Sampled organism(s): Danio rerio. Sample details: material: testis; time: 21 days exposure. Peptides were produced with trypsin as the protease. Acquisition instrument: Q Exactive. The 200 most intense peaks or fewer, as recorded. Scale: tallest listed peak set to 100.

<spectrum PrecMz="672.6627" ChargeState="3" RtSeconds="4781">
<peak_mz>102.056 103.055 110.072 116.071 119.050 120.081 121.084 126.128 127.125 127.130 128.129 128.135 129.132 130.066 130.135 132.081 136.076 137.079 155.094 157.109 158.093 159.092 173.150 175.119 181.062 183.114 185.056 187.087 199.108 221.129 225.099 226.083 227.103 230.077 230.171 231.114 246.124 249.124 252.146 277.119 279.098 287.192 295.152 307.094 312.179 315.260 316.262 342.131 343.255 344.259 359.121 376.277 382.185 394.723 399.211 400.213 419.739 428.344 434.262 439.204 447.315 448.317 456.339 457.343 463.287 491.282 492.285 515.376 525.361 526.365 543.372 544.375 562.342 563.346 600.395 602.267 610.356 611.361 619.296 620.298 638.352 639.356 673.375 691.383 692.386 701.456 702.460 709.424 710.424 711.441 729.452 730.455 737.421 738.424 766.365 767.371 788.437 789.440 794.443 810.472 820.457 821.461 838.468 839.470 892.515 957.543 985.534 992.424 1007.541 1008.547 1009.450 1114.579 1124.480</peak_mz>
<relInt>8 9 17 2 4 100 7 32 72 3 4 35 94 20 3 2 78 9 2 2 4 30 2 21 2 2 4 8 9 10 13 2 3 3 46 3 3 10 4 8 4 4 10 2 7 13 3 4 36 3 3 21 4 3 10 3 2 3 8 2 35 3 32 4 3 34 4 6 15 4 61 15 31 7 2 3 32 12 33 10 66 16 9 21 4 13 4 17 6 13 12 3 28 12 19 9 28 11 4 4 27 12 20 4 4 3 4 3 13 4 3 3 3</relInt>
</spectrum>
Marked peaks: y1 175.119, y2 312.179, y3 399.211, y5 619.296, y6 766.365, y8 1009.450, y9 1124.480, b1 343.255, b2 456.339, b3 543.372, b4 729.452, b5 892.515, b6 1007.541, y1-H2O 157.109, y1-NH3 158.093, y2-NH3 295.152, y3-NH3 382.185, y5-NH3 602.267, y7-H2O++ 439.204, y8-NH3 992.424, b3-H2O 525.361, b4-H2O 711.441, a1 315.260, a2 428.344, a3 515.376, a4 701.456, int. SH 225.099, int. DN 230.077, int. EF-CO 249.124, int. EF 277.119, int. YD 279.098, int. DNE 359.121, Imm-E 102.056, Imm-H 110.072, Imm-F 120.081, Imm-Y 136.076, Imm-W 159.092, tag ion 230.171, reporter 126.128, reporter 127.125, reporter 127.130, reporter 128.129, reporter 128.135, reporter 129.132, reporter 130.135, Imm-F isotope 121.084, Imm-Y isotope 137.079, a1 isotope 316.262, b1 isotope 344.259, y3 isotope 400.213, b2 isotope 457.343, b3-H2O isotope 526.365, b3 isotope 544.375, y5 isotope 620.298, a4 isotope 702.460, b4 isotope 730.455, y6 isotope 767.371, b6 isotope 1008.547
Putative peptide: [+229.1629]-LISWYDNEFGYSHR (0.99)
Calculated mass: 2014.9740 Da | Error: -3.8 ppm | Bond coverage: 11 of 13 | Protein match: Glyceraldehyde-3-phosphate dehydrogenase 2 (gapdh-2, Q5MJ86) | Protein's organism: Danio rerio | Precursor neutral mass: 2014.966 Da
Likely co-fragmented peptide: [+229.1629]-GFGFVTFENPEDAK[+229.1629] (3+), giving y1 376.277, b2 434.262, y2 447.315, b3 491.282, y3 562.342, b4 638.352, y4 691.383, b5 737.421, y5 788.437, b6 838.468, b7 985.534, b8 1114.579